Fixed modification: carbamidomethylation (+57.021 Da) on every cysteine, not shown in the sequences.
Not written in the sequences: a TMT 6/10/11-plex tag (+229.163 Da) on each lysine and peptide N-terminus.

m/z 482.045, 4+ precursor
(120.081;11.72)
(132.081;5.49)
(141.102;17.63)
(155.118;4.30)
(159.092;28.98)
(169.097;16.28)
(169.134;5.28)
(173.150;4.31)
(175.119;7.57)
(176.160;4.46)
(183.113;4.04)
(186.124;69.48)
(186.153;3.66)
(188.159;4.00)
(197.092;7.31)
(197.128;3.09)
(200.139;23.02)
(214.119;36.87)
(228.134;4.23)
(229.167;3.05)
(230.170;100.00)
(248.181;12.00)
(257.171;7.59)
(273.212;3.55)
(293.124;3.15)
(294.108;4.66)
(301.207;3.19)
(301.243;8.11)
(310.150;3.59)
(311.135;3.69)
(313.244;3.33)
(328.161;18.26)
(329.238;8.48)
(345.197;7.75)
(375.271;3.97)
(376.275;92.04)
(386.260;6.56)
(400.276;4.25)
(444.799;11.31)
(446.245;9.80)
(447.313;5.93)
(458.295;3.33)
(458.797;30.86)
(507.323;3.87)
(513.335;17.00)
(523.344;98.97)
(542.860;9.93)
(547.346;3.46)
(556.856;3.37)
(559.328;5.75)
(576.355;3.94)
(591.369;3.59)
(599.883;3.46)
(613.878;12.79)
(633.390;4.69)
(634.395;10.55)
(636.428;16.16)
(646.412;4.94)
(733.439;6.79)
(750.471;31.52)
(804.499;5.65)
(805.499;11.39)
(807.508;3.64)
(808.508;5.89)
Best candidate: DTIKPVNWHK (almost certain, 99%)
Mods: only the fixed ones
Molecular formula: C81[13C]12H148N19[15N]3O21
Calculated monoisotopic mass: 1924.1503 Da
Backbone bonds with an ion: 9 of 9
Protein's organism: Mus musculus
Measured neutral mass: 1924.151 Da
Assignments: {"y1 +K": 376.275, "y2 +H": 513.335, "y2++": 257.171, "b1 +D": 345.197, "b2 +T": 446.245, "b3 +I": 559.328, "b4++ +K": 458.797, "b5++ +P": 507.323, "b6++ +V": 556.856, "b7++ +N": 613.878, "Imm-W": 159.092, "tag ion": 230.170}

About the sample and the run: Species: Mus musculus. The sample: material: liver. Digest: trypsin. Acquired on Q Exactive HF.